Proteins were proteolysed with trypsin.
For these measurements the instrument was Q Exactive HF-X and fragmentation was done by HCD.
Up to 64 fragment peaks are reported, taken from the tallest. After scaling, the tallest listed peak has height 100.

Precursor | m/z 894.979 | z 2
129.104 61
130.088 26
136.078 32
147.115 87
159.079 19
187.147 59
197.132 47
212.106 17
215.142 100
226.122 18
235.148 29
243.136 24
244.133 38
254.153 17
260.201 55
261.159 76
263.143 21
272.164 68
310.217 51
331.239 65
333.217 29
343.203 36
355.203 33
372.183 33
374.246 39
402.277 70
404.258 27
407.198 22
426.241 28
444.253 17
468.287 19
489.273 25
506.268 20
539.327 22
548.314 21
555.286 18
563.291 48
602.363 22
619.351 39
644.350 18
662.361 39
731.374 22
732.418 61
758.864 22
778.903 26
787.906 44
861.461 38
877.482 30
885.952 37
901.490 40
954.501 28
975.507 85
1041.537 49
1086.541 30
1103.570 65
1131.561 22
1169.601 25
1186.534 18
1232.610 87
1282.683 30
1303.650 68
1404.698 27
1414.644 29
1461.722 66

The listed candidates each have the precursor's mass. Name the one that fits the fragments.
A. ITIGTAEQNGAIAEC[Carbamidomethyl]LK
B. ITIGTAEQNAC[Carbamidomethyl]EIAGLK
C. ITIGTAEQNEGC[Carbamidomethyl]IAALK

The answer is C.

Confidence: near certain, 99%
Peak identities: 147.115: y1 | 260.201: y2 | 331.239: y3 | 402.277: y4 | 732.418: y7 | 861.461: y8 | 975.507: y9 | 1103.570: y10 | 1232.610: y11 | 1303.650: y12 | 1404.698: y13 | 1461.722: y14 | 787.906: y15^2+ | 215.142: b2 | 129.104: y1-H2O | 130.088: y1-NH3 | 1086.541: y10-NH3 | 778.903: y15-H2O^2+ | 197.132: b2-H2O | 310.217: b3-H2O | 468.287: b5-H2O | 539.327: b6-H2O | 187.147: a2 | 159.079: GT internal | 254.153: TIG-H2O internal | 272.164: TIG internal | 343.203: IGTA internal